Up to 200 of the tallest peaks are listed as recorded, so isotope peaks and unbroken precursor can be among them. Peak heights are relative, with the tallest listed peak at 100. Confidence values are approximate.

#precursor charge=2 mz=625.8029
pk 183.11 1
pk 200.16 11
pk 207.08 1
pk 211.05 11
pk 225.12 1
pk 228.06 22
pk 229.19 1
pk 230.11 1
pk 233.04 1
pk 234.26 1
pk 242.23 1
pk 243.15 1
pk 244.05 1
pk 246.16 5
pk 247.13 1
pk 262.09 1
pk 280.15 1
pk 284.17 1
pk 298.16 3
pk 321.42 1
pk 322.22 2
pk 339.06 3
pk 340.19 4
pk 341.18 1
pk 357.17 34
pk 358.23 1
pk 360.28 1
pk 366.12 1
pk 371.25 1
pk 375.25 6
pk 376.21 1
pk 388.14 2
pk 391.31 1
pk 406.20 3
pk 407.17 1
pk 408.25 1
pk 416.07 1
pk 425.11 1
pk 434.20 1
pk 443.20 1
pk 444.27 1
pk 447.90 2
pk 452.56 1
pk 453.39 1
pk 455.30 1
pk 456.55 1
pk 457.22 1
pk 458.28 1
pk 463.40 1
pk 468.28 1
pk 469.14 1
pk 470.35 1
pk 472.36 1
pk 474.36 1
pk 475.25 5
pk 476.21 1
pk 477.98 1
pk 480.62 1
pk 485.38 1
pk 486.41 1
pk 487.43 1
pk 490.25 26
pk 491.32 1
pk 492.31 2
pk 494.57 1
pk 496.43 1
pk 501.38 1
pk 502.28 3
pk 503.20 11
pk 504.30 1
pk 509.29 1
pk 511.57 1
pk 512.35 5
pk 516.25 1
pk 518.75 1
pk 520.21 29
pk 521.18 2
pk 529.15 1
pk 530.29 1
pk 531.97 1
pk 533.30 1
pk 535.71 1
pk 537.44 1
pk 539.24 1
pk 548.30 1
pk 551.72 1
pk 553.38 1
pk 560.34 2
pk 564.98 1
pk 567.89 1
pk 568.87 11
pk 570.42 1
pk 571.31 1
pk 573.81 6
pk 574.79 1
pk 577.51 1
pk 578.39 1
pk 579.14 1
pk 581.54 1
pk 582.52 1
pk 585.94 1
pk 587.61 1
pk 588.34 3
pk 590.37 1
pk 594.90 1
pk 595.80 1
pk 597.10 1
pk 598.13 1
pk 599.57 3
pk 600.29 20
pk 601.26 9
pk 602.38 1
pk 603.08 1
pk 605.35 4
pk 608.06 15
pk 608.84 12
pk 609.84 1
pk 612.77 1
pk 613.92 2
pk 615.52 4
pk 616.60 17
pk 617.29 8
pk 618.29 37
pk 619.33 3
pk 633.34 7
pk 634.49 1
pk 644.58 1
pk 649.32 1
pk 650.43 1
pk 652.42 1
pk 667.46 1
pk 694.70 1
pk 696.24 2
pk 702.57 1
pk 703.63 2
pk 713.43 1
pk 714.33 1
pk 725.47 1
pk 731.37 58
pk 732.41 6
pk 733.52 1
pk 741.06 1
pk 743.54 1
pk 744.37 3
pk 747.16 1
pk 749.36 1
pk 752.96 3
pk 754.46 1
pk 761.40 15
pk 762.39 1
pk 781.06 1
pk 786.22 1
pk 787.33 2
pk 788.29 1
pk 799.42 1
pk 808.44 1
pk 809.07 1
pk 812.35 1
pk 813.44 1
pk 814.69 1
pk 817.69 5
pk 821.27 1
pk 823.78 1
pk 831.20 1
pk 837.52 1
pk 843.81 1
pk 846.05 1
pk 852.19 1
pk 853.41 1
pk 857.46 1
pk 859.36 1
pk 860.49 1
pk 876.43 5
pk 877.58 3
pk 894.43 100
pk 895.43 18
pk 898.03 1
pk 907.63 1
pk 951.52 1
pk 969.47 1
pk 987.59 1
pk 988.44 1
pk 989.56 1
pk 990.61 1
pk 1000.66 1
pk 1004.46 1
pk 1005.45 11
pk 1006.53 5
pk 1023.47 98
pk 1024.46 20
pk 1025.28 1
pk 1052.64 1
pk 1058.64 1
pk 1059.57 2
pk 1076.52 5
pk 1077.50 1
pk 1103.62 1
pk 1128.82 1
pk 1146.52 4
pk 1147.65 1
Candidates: {"NLEYIQDEAR": "confident"}
Modified residues: none
Chemical formula: C53H83N15O20
Calculated monoisotopic mass: 1249.5939 Da
Mass error: -2.1 ppm
Matched intensity: 75%
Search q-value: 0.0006
Stretches of unproven order: none
Identified fragments: [(246.16, "y_2"), (375.25, "y_3"), (490.25, "y_4"), (618.29, "y_5"), (731.37, "y_6"), (894.43, "y_7"), (447.90, "y_7++"), (1023.47, "y_8"), (512.35, "y_8++"), (568.87, "y_9++"), (228.06, "b_2"), (357.17, "b_3"), (520.21, "b_4"), (633.34, "b_5"), (761.40, "b_6"), (1005.45, "b_8"), (1076.52, "b_9"), (600.29, "y_5-H2O"), (211.05, "b_2-NH3"), (339.06, "b_3-H2O"), (340.19, "b_3-NH3"), (502.28, "b_4-H2O"), (503.20, "b_4-NH3"), (744.37, "b_6-NH3"), (200.16, "a_2"), (605.35, "a_5"), (616.60, "precursor-H2O++"), (358.23, "b_3 isotope"), (376.21, "y_3 isotope"), (491.32, "y_4 isotope"), (504.30, "b_4-NH3 isotope"), (521.18, "b_4 isotope"), (619.33, "y_5 isotope"), (634.49, "b_5 isotope"), (732.41, "y_6 isotope"), (762.39, "b_6 isotope"), (895.43, "y_7 isotope"), (1024.46, "y_8 isotope"), (1077.50, "b_9 isotope")]

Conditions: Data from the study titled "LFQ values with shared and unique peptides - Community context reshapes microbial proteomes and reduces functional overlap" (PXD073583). The sample: medium: YCFA medium. Digestion enzyme: trypsin. Peptide fragmentation: CID. Fragments were measured at unit resolution, so match them within 0.5 m/z.